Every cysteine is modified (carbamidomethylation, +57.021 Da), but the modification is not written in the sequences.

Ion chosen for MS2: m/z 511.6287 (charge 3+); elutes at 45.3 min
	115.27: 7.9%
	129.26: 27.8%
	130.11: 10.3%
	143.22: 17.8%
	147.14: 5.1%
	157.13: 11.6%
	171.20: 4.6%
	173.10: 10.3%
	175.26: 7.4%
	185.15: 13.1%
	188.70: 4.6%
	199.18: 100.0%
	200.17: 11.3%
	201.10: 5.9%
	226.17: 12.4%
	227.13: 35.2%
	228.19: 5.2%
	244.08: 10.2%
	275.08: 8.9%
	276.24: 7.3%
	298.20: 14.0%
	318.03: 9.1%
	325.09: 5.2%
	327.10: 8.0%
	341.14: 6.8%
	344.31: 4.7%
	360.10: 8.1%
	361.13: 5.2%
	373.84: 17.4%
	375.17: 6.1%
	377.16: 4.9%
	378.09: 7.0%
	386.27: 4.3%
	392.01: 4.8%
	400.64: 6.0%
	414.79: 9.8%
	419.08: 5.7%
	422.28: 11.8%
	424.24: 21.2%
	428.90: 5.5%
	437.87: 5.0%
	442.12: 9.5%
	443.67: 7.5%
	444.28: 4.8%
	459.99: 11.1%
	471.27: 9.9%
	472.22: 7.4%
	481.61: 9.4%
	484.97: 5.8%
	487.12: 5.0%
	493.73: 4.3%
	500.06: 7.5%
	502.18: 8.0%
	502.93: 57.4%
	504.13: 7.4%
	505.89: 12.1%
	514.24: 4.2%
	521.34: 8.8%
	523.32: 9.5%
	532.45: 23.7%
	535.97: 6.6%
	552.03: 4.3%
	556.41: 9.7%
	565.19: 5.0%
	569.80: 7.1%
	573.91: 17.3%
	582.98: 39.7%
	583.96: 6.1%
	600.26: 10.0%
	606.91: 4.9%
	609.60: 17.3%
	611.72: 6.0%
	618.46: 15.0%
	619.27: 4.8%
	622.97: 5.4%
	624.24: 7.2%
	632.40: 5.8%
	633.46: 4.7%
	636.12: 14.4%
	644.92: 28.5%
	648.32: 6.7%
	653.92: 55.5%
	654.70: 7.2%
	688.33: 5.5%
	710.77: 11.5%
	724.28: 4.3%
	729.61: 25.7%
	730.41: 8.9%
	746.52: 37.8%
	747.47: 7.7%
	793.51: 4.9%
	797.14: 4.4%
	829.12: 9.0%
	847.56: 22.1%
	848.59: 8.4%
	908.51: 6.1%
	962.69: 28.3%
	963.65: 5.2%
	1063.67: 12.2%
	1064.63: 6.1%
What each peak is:
| m/z | ion |
|---|---|
| 147.14 | y1 +K |
| 422.28 | y3 +FK |
| 521.34 | y4 +V |
| 746.52 | y6 +PQ |
| 373.84 | y6^2 |
| 847.56 | y7 +T |
| 424.24 | y7^2 |
| 962.69 | y8 +D |
| 1063.67 | y9 +T |
| 532.45 | y9^2 |
| 582.98 | y10^2 +T |
| 618.46 | y11^2 +A |
| 653.92 | y12^2 +A |
| 710.77 | y13^2 +L |
| 227.13 | b2 +LL |
| 298.20 | b3 +A |
| 556.41 | b11^2 |
| 632.40 | y5-NH3 |
| 523.32 | y9-H2O^2 |
| 573.91 | y10-H2O^2 |
| 644.92 | y12-H2O^2 |
| 199.18 | a2 |
| 505.89 | precursor-H2O^3 |
| 747.47 | y6 iso1 |
| 848.59 | y7 iso1 |
| 963.65 | y8 iso1 |
| 1064.63 | y9 iso1 |
Rank 1: LLAATTDTPQVFKK, high, 99%
Molecular formula: C70H117N17O21 | Calculated monoisotopic mass: 1531.8610 Da | Error: +2.1 ppm | Bond coverage: 11 of 13 | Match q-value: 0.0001 | Measured neutral mass: 1531.864 Da

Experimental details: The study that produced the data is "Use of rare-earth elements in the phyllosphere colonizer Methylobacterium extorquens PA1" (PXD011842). The sample derives from Methylorubrum extorquens PA1. Sample conditions: strain: PA1; material: bacterial cells; setting: in planta (Arabidopsis thaliana phyllosphere). Peptides were generated by digestion with trypsin. Note that the data were acquired on Orbitrap Fusion with HCD fragmentation. Fragment m/z values are accurate only to about 0.5.